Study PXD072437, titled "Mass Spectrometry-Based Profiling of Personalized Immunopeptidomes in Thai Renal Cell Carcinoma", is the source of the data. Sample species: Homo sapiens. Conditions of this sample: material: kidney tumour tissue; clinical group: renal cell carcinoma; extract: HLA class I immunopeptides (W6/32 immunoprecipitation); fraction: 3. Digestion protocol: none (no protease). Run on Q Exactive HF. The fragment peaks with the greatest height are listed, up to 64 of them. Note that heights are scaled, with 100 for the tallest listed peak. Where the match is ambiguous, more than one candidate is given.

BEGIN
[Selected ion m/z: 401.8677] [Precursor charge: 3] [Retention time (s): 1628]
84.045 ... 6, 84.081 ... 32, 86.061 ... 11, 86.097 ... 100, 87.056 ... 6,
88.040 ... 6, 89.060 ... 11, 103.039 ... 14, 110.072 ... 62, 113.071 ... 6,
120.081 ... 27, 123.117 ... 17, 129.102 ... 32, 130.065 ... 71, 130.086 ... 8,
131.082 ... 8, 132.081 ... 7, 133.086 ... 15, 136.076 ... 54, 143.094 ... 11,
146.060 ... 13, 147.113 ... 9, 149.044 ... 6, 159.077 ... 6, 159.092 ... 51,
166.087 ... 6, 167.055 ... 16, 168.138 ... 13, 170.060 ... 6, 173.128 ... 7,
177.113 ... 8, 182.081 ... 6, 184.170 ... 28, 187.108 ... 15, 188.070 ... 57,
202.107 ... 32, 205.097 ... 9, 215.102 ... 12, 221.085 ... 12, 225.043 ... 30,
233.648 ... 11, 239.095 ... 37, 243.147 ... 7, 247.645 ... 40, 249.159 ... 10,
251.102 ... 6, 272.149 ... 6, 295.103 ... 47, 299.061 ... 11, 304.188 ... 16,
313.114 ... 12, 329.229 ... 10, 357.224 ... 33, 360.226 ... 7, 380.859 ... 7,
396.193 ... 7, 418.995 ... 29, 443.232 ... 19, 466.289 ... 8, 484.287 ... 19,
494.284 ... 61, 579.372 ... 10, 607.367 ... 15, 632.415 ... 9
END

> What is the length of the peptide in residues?
9 residues.

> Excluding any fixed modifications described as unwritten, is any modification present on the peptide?
No, none to report.

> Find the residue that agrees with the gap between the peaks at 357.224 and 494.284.
A gap of 137.060 fits histidine (H), residue mass 137.059.

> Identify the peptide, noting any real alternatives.
RTVHLYDNW [almost certain]

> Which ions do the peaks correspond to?
86.097 is imm L/I | 87.056 is imm N | 88.040 is imm D | 110.072 is imm H | 136.076 is imm Y | 159.092 is imm W | 205.097 is y1 | 247.645 is b4²⁺ | 304.188 is b5²⁺ | 329.229 is a3 | 357.224 is b3 | 396.193 is precursor-NH3³⁺ | 443.232 is b7²⁺ | 466.289 is a4 | 494.284 is b4 | 579.372 is a5 | 607.367 is b5